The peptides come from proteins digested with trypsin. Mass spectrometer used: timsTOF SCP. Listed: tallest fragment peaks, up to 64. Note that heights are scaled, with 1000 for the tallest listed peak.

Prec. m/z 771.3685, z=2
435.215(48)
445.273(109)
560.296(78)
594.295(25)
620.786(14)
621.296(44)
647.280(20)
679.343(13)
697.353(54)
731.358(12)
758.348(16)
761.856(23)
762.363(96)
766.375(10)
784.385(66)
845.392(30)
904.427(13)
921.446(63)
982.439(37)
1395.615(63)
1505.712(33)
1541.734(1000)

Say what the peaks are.
y4: 445.273
y5: 560.296
y6: 697.353
y7: 784.385
y8: 921.446
b4: 435.215
b5: 621.296
b6: 758.348
b7: 845.392
b8: 982.439
b12: 1395.615
y6-18: 679.343
y7-18: 766.375
y8-17: 904.427
precursor-18^2: 762.363
precursor: 1541.734

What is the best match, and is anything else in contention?
1. GTLYWHSHDGLQK - 0.99

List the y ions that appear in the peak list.
y4, y5, y6, y7 and y8.

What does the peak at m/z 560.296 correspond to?
The peak at m/z 560.296 is the ion y5, which here means the last 5 residues (DGLQK), charge 1+.

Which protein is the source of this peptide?
Laccase BP76 (A0A0S3AND7), residues 177 to 189.